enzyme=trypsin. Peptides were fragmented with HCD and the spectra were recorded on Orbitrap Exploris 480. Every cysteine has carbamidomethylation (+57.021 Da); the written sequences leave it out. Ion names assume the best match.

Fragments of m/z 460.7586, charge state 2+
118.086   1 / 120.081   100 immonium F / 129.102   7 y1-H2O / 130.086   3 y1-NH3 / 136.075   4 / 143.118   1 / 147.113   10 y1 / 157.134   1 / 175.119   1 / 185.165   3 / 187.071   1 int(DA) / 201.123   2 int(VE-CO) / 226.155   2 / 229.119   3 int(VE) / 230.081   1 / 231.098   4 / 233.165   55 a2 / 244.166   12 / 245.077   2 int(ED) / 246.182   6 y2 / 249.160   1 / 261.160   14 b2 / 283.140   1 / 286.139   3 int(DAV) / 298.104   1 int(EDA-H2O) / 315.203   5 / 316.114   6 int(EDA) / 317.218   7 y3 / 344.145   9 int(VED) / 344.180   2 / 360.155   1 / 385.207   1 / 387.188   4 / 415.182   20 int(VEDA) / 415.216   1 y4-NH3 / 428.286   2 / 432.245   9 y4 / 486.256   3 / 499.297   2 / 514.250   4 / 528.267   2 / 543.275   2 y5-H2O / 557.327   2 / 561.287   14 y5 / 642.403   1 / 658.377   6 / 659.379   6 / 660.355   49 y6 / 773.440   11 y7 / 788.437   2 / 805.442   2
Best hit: FLVEDAVK 0.99
Calculated monoisotopic mass: 919.5015 Da
Error: +1.3 ppm
Bond coverage: 7 of 7
Probable co-eluting peptide: LFTEIAPK (2+), giving y2 244.166, y3 315.203, y4 428.286, y5 557.327, y6 658.377, y7 805.442